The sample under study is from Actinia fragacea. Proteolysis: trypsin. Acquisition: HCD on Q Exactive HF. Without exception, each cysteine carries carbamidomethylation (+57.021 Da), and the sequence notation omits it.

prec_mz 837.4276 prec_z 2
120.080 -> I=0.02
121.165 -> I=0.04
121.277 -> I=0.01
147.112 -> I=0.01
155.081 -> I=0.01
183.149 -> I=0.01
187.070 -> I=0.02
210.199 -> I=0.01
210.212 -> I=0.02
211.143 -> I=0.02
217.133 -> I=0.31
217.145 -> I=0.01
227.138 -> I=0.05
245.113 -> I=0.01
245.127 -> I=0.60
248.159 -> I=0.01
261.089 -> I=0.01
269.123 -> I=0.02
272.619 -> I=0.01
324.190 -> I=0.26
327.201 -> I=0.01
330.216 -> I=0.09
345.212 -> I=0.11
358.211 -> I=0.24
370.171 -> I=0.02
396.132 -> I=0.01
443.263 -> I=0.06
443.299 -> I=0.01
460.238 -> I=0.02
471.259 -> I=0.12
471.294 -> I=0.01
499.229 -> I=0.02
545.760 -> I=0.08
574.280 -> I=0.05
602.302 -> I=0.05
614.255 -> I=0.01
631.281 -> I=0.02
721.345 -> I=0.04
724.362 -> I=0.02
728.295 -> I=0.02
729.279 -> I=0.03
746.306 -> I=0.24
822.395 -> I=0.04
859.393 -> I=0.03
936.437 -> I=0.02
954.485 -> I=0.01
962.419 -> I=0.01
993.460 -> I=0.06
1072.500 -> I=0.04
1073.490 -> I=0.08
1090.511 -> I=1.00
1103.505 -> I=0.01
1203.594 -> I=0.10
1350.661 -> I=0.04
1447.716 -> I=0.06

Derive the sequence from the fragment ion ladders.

Converting the precursor at m/z 837.4276 (2+) to neutral mass gives 1672.841 Da.

y series | from C-terminus | start H2O + H+ (19.018):
y1 147.112: +128.094 = K
y2 248.159: +101.047 = T
y3 345.212: +97.053 = P
y4 460.238: +115.026 = D
y5 574.280: +114.042 = N
y6 721.345: +147.065 = F
y7 822.395: +101.050 = T
y8 936.437: +114.042 = N
y9 993.460: +57.023 = G
y10 1090.511: +97.051 = P
y11 1203.594: +113.083 = L/I
y12 1350.661: +147.067 = F
y13 1447.716: +97.055 = P
Last y ion to whole peptide (MH+): 226.13 = a stretch of undetermined residues

b ladder, starting at 1.007 for a proton, read from the N-terminus:
b(n) 227.138: +226.131 = a stretch of undetermined residues
b(n) 324.190: +97.052 = P
b(n) 471.259: +147.069 = F

Sequence with mass gaps: [gap 226.131]PFLPGNTFNDPTK. Mass does not tell L from I, so L stands for either.

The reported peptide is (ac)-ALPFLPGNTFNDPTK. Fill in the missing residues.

The gap of 226.131 is (ac)-AL, calculated 226.132.
Peptide mass: 1672.846 Da (calculated).

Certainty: confident
Interpreted peaks:
120.08 → F immonium
147.11 → y1
155.08 → internal PG
183.15 → internal LP-CO
211.14 → internal LP
217.13 → internal PF-CO
227.14 → b2
245.13 → internal PF
248.16 → y2
269.12 → internal PGN
324.19 → b3
327.20 → y3-H2O
345.21 → y3
358.21 → internal LPF
370.17 → internal PGNT
443.26 → a4
460.24 → y4
471.26 → b4
471.29 → internal LPFL
545.76 → y10²⁺
574.28 → y5
602.30 → y11²⁺
631.28 → internal PGNTFN
721.35 → y6
724.36 → y13²⁺
822.40 → y7
936.44 → y8
993.46 → y9
1072.50 → y10-H2O
1073.49 → y10-NH3
1090.51 → y10
1203.59 → y11
1350.66 → y12
1447.72 → y13